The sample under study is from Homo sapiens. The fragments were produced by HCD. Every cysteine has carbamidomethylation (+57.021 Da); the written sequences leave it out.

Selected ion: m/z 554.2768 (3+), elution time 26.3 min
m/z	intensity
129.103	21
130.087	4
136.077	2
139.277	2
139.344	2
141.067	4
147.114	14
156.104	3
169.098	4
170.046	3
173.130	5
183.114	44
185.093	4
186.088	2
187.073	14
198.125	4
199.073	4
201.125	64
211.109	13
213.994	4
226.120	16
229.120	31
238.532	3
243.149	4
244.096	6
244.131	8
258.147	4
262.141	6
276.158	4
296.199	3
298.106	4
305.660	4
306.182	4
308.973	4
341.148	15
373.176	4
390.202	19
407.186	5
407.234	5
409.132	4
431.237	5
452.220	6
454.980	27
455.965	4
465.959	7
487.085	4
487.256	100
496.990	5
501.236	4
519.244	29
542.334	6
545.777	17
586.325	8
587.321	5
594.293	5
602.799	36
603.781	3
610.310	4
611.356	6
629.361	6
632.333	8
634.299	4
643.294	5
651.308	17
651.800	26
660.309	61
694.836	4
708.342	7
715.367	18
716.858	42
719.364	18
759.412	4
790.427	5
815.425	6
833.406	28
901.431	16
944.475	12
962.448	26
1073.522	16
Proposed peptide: EVIDNKENSLENEK, probability 0.99
Modifications: none; Molecular formula: C68H113N19O29; Cleavages seen: 12 of 13; From protein: Glomulin (GLMN, Q92990); Protein positions: 190-203
Labelled peaks:
y1-H2O: 129.103
y1-NH3: 130.087
y1: 147.114
a2: 201.125
b2-H2O: 211.109
b2: 229.120
int NK: 243.149
int EN: 244.096
y2-H2O: 258.147
y2: 276.158
y3-NH3: 373.176
y3: 390.202
y4-H2O: 501.236
y4: 519.244
y9²⁺: 545.777
y10-NH3²⁺: 594.293
y10²⁺: 602.799
y5: 632.333
y11-H2O²⁺: 651.308
y11-NH3²⁺: 651.800
y11²⁺: 660.309
y12-NH3²⁺: 708.342
y12²⁺: 716.858
y6: 719.364
y7: 833.406
y8: 962.448
y9-NH3: 1073.522